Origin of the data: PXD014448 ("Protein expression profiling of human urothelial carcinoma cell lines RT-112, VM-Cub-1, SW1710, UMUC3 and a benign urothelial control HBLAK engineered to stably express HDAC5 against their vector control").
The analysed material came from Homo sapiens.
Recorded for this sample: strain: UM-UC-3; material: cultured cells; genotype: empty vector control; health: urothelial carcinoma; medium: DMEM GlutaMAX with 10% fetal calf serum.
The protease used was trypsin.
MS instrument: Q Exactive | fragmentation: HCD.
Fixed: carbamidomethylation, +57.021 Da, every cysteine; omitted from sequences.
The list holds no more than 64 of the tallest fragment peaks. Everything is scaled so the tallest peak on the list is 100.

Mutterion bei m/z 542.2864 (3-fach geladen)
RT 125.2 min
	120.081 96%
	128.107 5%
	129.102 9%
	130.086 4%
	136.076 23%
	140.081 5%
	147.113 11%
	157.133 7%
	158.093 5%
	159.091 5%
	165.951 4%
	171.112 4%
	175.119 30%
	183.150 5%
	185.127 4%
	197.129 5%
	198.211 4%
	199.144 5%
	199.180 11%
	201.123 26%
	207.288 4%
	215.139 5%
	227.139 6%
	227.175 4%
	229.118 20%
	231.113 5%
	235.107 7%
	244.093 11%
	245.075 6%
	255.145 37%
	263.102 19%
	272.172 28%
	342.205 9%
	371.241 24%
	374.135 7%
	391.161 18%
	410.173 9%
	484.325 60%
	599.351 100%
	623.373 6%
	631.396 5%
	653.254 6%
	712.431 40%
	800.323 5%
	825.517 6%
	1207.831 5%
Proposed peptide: FDQFDFLIDIVPR (99%)
Theoretical neutral mass: 1623.8297 Da
Error: +4.7 ppm
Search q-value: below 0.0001
Source protein: Nuclear transcription factor Y subunit gamma (NFYC, Q13952)
Protein positions: 108-120
Measured neutral mass: 1623.837 Da
Residues whose order the peaks leave open: F1-D2, F4-D5
Interpreted peaks:
  120.081 F immonium
  158.093 y1-NH3+
  175.119 y1+
  197.129 internal VP
  199.180 internal LI-CO
  201.123 internal ID-CO
  227.175 internal LI
  229.118 internal ID
  235.107 a2+
  244.093 internal DQ
  255.145 y2-NH3+
  263.102 b2+
  272.172 y2+
  342.205 internal LID
  371.241 y3+
  374.135 b3-NH3+
  391.161 b3+
  410.173 internal FDF
  484.325 y4+
  599.351 y5+
  653.254 b5+
  712.431 y6+
  800.323 b6+
  825.517 y7+